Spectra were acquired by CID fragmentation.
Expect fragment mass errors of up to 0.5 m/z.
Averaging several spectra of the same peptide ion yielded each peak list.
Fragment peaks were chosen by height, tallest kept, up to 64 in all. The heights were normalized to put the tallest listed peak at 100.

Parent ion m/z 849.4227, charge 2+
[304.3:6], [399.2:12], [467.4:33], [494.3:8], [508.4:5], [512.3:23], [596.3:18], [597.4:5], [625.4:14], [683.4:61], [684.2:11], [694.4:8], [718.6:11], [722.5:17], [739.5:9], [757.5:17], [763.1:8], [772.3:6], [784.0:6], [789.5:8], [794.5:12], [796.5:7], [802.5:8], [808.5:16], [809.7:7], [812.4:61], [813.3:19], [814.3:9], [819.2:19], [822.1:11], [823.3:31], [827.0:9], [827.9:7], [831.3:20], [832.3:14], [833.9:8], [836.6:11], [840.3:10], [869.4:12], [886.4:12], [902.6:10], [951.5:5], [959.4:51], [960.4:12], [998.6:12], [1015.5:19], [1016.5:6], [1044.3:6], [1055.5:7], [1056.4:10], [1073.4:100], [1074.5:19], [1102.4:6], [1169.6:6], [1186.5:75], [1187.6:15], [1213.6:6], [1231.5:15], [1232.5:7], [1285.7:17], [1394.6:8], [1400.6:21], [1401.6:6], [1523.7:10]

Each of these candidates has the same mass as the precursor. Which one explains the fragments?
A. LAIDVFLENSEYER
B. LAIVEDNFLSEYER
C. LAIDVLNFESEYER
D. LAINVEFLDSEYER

LAIDVLNFESEYER, listed as C.

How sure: 0.99
Labelled peaks:
y2: 304.3
y3: 467.4
b5-18: 494.3
b5: 512.3
y4: 596.3
b6: 625.4
y5: 683.4
b7-17: 722.5
b7: 739.5
y12(2+): 757.5
y13-18(2+): 784.0
y6: 812.4
y6 iso1: 813.3
parent-18(2+): 840.3
b8-17: 869.4
b8: 886.4
y7: 959.4
y7 iso1: 960.4
b9-17: 998.6
b9: 1015.5
b9 iso1: 1016.5
y8-18: 1055.5
y8-17: 1056.4
y8: 1073.4
y8 iso1: 1074.5
y9-17: 1169.6
y9: 1186.5
y9 iso1: 1187.6
b11-18: 1213.6
b11: 1231.5
b11 iso1: 1232.5
y10: 1285.7
b12: 1394.6
y11: 1400.6
y11 iso1: 1401.6
b13: 1523.7